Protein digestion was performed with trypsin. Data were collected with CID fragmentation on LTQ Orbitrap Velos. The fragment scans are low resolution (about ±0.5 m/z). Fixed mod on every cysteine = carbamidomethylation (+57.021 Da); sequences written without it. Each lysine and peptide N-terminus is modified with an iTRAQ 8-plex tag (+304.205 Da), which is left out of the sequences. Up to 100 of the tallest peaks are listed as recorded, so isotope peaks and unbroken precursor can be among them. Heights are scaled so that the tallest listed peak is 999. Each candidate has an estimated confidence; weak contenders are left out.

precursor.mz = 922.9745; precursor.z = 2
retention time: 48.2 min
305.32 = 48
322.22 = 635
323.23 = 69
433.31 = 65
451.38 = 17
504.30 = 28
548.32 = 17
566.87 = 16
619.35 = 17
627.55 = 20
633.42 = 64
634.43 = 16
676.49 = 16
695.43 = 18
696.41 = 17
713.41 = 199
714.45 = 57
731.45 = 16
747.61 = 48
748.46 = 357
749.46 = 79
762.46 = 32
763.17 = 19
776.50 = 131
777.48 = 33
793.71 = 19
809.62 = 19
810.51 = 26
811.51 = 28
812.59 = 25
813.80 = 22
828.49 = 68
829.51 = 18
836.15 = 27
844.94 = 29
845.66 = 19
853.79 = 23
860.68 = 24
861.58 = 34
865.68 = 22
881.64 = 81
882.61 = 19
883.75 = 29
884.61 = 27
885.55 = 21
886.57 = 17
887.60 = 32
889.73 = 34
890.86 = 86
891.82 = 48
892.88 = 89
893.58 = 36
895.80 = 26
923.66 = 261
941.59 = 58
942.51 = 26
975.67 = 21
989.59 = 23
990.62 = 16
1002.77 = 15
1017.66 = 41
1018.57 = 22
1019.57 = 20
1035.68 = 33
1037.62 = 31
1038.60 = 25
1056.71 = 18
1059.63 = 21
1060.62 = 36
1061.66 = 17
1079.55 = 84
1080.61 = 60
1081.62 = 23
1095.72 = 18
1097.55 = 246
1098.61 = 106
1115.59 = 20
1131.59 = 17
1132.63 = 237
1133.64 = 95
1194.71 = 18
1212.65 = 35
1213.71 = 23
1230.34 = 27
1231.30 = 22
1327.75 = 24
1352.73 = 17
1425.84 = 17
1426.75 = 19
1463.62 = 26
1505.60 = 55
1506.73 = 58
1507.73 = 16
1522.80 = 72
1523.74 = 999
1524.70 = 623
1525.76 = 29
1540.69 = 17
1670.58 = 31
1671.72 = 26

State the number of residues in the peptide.
The peptide is 12 residues long.

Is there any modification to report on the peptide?
Negative.

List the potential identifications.
QAEDIRDIYDFR
Probability correct: 99%

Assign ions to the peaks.
y2 = 322.22, b1 = 433.31, b2 = 504.30, b3 = 633.42, b3+i = 634.43, y5 = 713.41, y5+i = 714.45, b4 = 748.46, b4+i = 749.46, y6-H2O = 810.51, y6 = 828.49, y6+i = 829.51, b5 = 861.58, a6 = 989.59, b6 = 1017.66, b6+i = 1018.57, y8-H2O = 1079.55, y8 = 1097.55, y8+i = 1098.61, b7-NH3 = 1115.59, b7 = 1132.63, b7+i = 1133.64, y9 = 1212.65, y9+i = 1213.71, b10-NH3 = 1506.73, b10-NH3+i = 1507.73, b10 = 1523.74, b10+i = 1524.70

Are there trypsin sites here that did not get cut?
1 in total, after R6.